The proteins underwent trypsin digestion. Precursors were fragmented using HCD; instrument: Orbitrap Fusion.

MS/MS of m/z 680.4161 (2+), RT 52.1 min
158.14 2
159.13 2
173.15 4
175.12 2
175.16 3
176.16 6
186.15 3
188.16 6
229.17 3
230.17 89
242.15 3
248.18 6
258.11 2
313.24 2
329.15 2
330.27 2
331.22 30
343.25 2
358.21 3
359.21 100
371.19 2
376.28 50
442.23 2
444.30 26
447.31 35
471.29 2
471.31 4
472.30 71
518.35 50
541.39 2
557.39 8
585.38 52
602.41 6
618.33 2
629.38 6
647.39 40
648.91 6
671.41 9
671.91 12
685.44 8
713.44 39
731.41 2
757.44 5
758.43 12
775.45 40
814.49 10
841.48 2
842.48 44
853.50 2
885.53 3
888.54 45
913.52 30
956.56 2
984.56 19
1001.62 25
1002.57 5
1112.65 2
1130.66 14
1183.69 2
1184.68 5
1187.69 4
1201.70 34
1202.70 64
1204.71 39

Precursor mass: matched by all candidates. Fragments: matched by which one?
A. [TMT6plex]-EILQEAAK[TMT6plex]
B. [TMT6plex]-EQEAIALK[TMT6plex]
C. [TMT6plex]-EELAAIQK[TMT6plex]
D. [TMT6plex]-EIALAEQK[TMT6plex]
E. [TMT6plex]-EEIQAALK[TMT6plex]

The peptide is [TMT6plex]-EILQEAAK[TMT6plex] (A).

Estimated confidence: confident
Annotated peaks:
376.28 y1
447.31 y2
518.35 y3
647.39 y4
775.45 y5
888.54 y6
1001.62 y7
359.21 b1
472.30 b2
585.38 b3
713.44 b4
842.48 b5
913.52 b6
984.56 b7
629.38 y4-H2O
757.44 y5-H2O
758.43 y5-NH3
331.22 a1
444.30 a2
557.39 a3
685.44 a4
814.49 a5
885.53 a6
956.56 a7
671.41 precursor-H2O(2+)
671.91 precursor-NH3(2+)
242.15 internal LQ
258.11 internal QE
329.15 internal QEA
371.19 internal LQE
442.23 internal LQEA
230.17 cleaved tag